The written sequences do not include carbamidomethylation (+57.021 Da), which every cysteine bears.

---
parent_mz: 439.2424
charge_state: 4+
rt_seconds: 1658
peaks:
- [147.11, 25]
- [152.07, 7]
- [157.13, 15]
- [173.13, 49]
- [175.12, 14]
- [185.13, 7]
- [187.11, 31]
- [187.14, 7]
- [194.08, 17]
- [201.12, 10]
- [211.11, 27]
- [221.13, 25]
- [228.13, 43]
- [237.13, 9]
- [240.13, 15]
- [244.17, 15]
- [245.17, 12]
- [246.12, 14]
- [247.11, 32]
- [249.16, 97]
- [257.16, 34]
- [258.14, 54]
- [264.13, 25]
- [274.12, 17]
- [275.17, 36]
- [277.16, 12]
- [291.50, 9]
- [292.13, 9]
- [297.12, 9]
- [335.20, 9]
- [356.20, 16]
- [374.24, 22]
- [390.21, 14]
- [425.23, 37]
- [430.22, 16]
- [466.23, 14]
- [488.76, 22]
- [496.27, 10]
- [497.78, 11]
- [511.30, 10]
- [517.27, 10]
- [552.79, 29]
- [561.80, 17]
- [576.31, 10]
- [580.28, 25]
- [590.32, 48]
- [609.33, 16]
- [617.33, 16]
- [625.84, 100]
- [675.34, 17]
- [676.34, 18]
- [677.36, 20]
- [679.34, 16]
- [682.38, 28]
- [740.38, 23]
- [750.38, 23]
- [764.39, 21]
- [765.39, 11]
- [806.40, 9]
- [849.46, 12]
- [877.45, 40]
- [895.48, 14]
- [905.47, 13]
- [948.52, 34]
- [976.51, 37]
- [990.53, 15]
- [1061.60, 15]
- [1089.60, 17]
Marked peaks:
147.11	y1 +K
275.17	y2 +Q
374.24	y3 +V
511.30	y4 +H
895.48	y7 +PWT
590.32	y10++ +GAR
625.84	y11++ +A
682.38	y12++ +I
228.13	b2 +VQ
257.16	y2-H2O
258.14	y2-NH3
617.33	y11-NH3++
211.11	b2-NH3
356.20	int(AGAR)
Candidates:
#1 VQYIAGARPWTHVQK (high, 99%)
Mods: none
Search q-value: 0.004
Protein: NADP-specific glutamate dehydrogenase 1 (GDH1, P07262)
Protein positions: 292-306
Species: Saccharomyces cerevisiae
Further peaks fit a co-eluting peptide: NKPLIAVNMTSK, 3+, precursor 439.25. Ions: y4 466.23, y5 580.28, y6 679.34, y7 750.38

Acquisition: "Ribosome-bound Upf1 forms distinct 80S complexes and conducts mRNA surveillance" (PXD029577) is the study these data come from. The sample derives from Saccharomyces cerevisiae. Conditions of this sample: method: Orbitrap Fusion Lumos, C-terminal FLAG tag dataset. Digestion protease: trypsin.